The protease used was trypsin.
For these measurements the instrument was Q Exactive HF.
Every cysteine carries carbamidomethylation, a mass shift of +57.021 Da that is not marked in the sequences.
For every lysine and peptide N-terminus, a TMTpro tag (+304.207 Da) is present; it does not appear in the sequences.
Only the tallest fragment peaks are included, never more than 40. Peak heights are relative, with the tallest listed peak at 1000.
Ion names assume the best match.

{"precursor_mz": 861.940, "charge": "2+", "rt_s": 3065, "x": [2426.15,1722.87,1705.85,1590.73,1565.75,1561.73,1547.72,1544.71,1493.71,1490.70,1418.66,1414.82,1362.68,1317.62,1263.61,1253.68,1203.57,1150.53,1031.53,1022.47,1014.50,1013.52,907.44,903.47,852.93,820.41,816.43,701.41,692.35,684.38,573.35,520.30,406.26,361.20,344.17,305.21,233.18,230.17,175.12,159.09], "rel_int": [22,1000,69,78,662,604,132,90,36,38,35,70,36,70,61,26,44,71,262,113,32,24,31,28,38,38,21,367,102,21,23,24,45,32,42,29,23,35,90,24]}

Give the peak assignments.
175.12 -> y1, 361.20 -> y2, 573.35 -> y4, 701.41 -> y5, 816.43 -> y6, 903.47 -> y7, 1031.53 -> y8, 1203.57 -> y10, 1317.62 -> y11, 406.26 -> b1, 520.30 -> b2, 692.35 -> b4, 820.41 -> b5, 907.44 -> b6, 1022.47 -> b7, 1150.53 -> b8, 1263.61 -> b9, 1362.68 -> b10, 344.17 -> y2-NH3, 684.38 -> y5-NH3, 1013.52 -> y8-H2O, 1014.50 -> y8-NH3, 852.93 -> prec-H2O 2+, 1722.87 -> prec, 159.09 -> imm. W, 305.21 -> cleaved tag

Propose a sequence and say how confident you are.
TNGDQSDQLVWR
Assignment confidence: confident

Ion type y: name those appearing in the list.
y1, y2, y4, y5, y6, y7, y8, y10 and y11.

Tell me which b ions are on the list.
b1, b2, b4, b5, b6, b7, b8, b9 and b10.